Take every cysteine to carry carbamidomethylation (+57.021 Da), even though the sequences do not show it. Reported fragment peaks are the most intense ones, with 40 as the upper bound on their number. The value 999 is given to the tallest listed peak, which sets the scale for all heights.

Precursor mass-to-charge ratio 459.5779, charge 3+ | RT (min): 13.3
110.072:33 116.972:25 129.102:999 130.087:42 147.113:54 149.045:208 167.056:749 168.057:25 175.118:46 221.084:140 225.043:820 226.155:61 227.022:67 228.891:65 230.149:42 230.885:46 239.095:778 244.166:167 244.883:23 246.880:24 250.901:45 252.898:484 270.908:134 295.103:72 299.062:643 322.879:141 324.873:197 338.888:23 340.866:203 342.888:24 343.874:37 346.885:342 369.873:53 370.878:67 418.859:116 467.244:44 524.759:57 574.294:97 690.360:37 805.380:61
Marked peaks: y1 147.113 | y2 244.166 | y6 690.360 | y7 805.380 | y8^2+ 467.244 | y9^2+ 524.759 | y10^2+ 574.294 | b2 230.149 | y1-H2O 129.102 | y1-NH3 130.087 | y2-H2O 226.155
Candidate: TKVDKDCGTKPK (prob. 0.90)
Modifications: only the fixed ones
Monoisotopic mass: 1375.7129 Da
Bond coverage: 7 of 11

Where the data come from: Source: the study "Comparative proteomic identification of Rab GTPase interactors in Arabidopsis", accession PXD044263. In terms of species, the sample is from Arabidopsis thaliana. Conditions of this sample: strain: Col-0; material: roots; treatment: naphthyl acetic acid; dose: 5 µM; time: 3 days after treatment (17 days growth); medium: 0.3x Murashige and Skoog, 1% sucrose, liquid; extract: anti-GFP co-immunoprecipitation of crosslinked microsomes. Digested with trypsin. Instrument | Q Exactive.